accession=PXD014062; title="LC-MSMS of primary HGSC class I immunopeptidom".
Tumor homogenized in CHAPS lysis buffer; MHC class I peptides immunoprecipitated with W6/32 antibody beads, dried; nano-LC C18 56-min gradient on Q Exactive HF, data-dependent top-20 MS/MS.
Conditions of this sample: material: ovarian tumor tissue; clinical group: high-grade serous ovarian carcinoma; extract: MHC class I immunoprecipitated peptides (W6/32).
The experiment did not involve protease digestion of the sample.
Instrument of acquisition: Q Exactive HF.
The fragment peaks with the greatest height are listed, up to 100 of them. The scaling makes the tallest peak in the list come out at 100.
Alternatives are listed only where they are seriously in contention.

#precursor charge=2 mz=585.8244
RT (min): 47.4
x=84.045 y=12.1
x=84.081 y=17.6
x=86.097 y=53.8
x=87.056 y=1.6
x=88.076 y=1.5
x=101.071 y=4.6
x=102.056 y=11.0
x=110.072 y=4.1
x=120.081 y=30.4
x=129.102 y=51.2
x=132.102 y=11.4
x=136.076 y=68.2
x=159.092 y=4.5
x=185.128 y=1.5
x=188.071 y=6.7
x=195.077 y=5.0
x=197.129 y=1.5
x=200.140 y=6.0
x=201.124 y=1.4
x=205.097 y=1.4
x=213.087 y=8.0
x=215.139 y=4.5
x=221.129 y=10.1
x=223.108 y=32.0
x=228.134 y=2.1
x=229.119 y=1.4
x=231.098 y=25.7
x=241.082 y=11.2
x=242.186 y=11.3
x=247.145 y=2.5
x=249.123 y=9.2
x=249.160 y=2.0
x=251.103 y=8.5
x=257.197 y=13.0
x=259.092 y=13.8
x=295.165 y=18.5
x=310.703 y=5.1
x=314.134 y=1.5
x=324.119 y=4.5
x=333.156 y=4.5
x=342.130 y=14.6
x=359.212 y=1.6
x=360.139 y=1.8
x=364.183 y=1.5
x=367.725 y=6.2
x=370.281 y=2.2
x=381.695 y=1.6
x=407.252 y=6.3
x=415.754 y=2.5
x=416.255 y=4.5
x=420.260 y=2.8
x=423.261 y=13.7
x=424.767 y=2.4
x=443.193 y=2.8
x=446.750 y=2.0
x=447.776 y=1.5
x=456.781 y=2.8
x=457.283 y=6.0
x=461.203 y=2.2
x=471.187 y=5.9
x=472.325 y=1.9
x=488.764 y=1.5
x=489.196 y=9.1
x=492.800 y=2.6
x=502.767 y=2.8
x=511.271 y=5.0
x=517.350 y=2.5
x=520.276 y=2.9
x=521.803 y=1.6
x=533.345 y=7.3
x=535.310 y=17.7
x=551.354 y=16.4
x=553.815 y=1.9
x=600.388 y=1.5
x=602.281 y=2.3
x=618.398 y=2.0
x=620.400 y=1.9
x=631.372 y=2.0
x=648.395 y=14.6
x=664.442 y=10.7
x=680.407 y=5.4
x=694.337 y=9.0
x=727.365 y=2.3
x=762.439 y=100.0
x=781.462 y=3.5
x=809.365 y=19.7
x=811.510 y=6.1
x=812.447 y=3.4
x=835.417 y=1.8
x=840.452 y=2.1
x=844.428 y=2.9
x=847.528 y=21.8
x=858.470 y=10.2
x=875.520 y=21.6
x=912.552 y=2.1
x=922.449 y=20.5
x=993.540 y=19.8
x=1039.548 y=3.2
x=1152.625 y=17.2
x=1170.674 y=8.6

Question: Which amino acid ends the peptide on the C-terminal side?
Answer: Leucine or isoleucine [L/I].

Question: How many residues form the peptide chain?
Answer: The peptide has 9 residues.

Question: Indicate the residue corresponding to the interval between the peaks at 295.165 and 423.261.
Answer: Here the gap is 128.096, a match for lysine (K) with its residue mass of 128.095.

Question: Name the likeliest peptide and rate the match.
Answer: EETFLKKYL (confident)

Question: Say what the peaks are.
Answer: imm(E-H2O) = 84.045, imm(K-NH3) = 84.081, imm(L/I) = 86.097, a1 = 102.056, imm(F) = 120.081, y1 = 132.102, imm(Y) = 136.076, a2 = 231.098, b2-H2O = 241.082, b2 = 259.092, y2 = 295.165, b3-H2O = 342.130, b3 = 360.139, internal LKK = 370.281, internal KKY = 420.260, y3 = 423.261, y7-H2O 2+ = 447.776, y7 2+ = 456.781, b4-H2O = 489.196, b8-H2O 2+ = 511.271, internal FLKK = 517.350, b8 2+ = 520.276, y4-H2O = 533.345, y4 = 551.354, b5-H2O = 602.281, y5 = 664.442, y6 = 811.510, b7-H2O = 858.470, y7 = 912.552, b8 = 1039.548

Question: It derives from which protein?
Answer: Albumin (ALB, P02768), residues 155 to 163.